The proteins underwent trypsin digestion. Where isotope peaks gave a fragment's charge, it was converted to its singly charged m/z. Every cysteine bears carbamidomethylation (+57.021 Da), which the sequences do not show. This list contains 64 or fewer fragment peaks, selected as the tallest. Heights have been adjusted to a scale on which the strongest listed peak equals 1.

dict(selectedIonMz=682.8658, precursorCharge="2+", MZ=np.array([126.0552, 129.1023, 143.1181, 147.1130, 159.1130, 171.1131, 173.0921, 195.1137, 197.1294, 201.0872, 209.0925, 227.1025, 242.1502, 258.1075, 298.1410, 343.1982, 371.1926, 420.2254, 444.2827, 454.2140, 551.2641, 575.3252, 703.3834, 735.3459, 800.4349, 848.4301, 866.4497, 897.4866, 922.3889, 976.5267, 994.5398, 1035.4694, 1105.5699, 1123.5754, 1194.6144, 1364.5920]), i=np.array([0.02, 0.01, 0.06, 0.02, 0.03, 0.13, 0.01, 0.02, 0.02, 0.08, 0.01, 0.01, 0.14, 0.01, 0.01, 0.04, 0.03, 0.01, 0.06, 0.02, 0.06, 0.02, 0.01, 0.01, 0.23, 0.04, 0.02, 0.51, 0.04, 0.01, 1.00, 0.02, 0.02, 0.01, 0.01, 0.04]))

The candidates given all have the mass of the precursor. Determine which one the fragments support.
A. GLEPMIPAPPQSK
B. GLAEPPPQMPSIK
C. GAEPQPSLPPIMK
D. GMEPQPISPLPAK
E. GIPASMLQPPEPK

(B)

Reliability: 99%
Ions assigned: 147.1130 y1; 444.2827 y4; 575.3252 y5; 703.3834 y6; 800.4349 y7; 897.4866 y8; 994.5398 y9; 1123.5754 y10; 1194.6144 y11; 171.1131 b2; 242.1502 b3; 371.1926 b4; 129.1023 y1-H2O; 976.5267 y9-H2O; 1105.5699 y10-H2O; 143.1181 a2; 343.1982 a4; 173.0921 internal AE-CO; 195.1137 internal PP; 201.0872 internal AE; 209.0925 internal EP-H2O; 227.1025 internal EP; 298.1410 internal AEP; 420.2254 internal PPPQ; 454.2140 internal PPQM; 551.2641 internal PPPQM